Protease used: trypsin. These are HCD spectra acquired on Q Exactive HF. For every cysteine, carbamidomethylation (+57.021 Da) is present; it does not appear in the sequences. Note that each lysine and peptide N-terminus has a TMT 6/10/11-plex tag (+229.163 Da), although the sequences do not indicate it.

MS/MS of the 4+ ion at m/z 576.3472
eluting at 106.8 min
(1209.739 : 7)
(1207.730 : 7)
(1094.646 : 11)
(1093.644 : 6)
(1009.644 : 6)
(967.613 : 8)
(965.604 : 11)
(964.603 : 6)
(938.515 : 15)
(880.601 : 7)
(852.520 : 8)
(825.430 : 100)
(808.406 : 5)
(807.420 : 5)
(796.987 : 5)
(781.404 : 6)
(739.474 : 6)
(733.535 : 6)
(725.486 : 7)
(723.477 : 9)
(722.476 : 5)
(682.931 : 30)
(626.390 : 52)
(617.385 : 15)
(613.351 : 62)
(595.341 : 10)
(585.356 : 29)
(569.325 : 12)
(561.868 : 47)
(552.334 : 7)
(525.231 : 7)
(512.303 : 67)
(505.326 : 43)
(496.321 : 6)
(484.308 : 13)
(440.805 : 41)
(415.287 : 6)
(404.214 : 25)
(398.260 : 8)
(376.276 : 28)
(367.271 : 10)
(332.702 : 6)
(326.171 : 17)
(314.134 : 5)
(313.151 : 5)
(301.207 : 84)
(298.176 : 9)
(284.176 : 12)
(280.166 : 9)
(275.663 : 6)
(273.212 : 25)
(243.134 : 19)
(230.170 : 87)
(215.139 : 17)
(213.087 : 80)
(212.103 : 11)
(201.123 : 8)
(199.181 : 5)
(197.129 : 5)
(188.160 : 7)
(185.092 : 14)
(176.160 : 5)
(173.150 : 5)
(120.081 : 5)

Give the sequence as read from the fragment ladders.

With a charge of 4+, the precursor at m/z 576.3472 amounts to 2301.360 Da as a neutral molecule.

With water plus a proton (19.018) as the starting point, the y ladder from the C-terminus reads:
y1 376.276: +357.258 = K(+229.16)
y2 733.535: +357.259 = K(+229.16)
y3 880.601: +147.066 = F
y4 1009.644: +129.043 = E
What remains between the final y ion and the whole peptide (MH+)? 1292.72 = a stretch that the mass alone does not identify

The b-ion series, read from the N-terminus, with a start of 1.007 (one proton):
b1 301.207: +300.200 = A with the terminal +229.16
b2 398.260: +97.053 = P
b3 512.303: +114.043 = N
b4 613.351: +101.048 = T
b6 825.430: +212.079 = a gap that fits D + P (order open)
b7 938.515: +113.085 = L/I

b 938.515 plus y 1009.644 differs from the neutral mass plus two protons by 355.22 = a stretch that the mass alone does not identify

Sequence with mass gaps: APNT[212.079]L[355.22]EFKK. L stands for leucine or isoleucine, which have the same mass.

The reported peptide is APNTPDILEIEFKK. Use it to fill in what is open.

Gap 212.079 -> PD (212.080)
Gap 355.22 -> LEI (355.211)
Whole peptide: calculated 2301.355 Da, measured 2301.360.

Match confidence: almost certain, 99%
Identified fragments: 376.276 (y1), 733.535 (y2), 367.271 (y2^2), 880.601 (y3), 440.805 (y3^2), 1009.644 (y4), 505.326 (y4^2), 561.868 (y5^2), 626.390 (y6^2), 682.931 (y7^2), 739.474 (y8^2), 796.987 (y9^2), 301.207 (b1), 398.260 (b2), 512.303 (b3), 613.351 (b4), 825.430 (b6), 938.515 (b7), 496.321 (y4-H2O^2), 617.385 (y6-H2O^2), 595.341 (b4-H2O), 807.420 (b6-H2O), 808.406 (b6-NH3), 273.212 (a1), 484.308 (a3), 585.356 (a4), 185.092 (int(PD-CO)), 212.103 (int(PN)), 213.087 (int(PD)), 215.139 (int(LE-CO)), 243.134 (int(LE)), 313.151 (int(PNT)), 314.134 (int(TPD)), 326.171 (int(PDI)), 525.231 (int(PNTPD)), 120.081 (imm F), 230.170 (tag ion)